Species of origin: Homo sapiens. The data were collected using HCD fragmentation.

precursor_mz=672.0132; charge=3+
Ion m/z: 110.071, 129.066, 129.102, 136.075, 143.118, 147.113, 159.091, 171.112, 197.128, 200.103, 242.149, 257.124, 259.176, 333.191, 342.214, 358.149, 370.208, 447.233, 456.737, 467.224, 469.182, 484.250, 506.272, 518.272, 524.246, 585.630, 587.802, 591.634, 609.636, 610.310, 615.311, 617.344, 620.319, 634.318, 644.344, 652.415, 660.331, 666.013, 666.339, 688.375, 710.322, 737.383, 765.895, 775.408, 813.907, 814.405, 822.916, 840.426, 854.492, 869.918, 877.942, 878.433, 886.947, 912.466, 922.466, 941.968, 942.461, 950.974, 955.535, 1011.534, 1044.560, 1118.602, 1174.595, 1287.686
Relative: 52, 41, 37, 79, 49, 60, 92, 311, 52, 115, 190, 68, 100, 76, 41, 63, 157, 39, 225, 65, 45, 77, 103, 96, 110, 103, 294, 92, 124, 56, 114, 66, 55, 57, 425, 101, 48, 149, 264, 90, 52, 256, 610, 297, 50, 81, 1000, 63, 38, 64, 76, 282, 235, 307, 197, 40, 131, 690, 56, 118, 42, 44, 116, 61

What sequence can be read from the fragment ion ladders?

With m/z 672.0132 and charge 3+, the precursor has a neutral mass of 2013.018 Da.

y ions, from the C-terminus, starting at water plus a proton (19.018):
y1 147.113: +128.095 = K
y2 333.191: +186.078 = W
y3 447.233: +114.042 = N
y4 518.272: +71.039 = A
y5 617.344: +99.072 = V
y6 688.375: +71.031 = A
y7 775.408: +87.033 = S
y8 912.466: +137.058 = H
y9 1011.534: +99.068 = V
y10 1174.595: +163.061 = Y
y11 1287.686: +113.091 = L/I
What is left from the last y ion to MH+: 726.34 = an unread stretch

b series read N-terminus first; origin at a proton (1.007):
b2 171.112: +170.105 = a gap (could be A + V, or G + L/I, in either order)
b3 242.149: +71.037 = A
b4 370.208: +128.059 = Q
b5 484.250: +114.042 = N
b? 840.426: +356.176 = an unread stretch

From b 484.250, y 1287.686 and the neutral mass: 243.10 = a gap (could be D + Q, or E + N, or G + W, in either order)

Result: (170.105 Da)AQN(243.10 Da)LYVHSAVANWK, incomplete where a mass is shown. L = Leu or Ile.

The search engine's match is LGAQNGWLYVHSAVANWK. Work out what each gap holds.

LG weighs 170.106, for the gap of 170.105.
GW weighs 243.101, for the gap of 243.10.
Whole peptide: calculated 2013.022 Da, measured 2013.018.

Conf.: 99%
Assigned peaks:
- 110.071: H immonium
- 129.066: int GA
- 129.102: y1-H2O
- 136.075: Y immonium
- 143.118: a2
- 147.113: y1
- 159.091: W immonium
- 171.112: b2
- 200.103: int AQ
- 242.149: b3
- 257.124: int GAQ
- 333.191: y2
- 342.214: a4
- 358.149: int NGW
- 370.208: b4
- 447.233: y3
- 456.737: y8^2
- 467.224: b5-NH3
- 484.250: b5
- 506.272: y9^2
- 518.272: y4
- 524.246: b6-NH3
- 587.802: y10^2
- 591.634: y15^3
- 615.311: y16^3
- 617.344: y5
- 620.319: b11^2
- 634.318: y17^3
- 644.344: y11^2
- 666.013: prec-H2O^3
- 666.339: prec-NH3^3
- 688.375: y6
- 710.322: b7-NH3
- 737.383: y12^2
- 765.895: y13^2
- 775.408: y7
- 813.907: y14-H2O^2
- 814.405: y14-NH3^2
- 822.916: y14^2
- 840.426: b8
- 877.942: y15-H2O^2
- 878.433: y15-NH3^2
- 886.947: y15^2
- 912.466: y8
- 922.466: y16^2
- 941.968: y17-H2O^2
- 942.461: y17-NH3^2
- 950.974: y17^2
- 1011.534: y9
- 1174.595: y10
- 1287.686: y11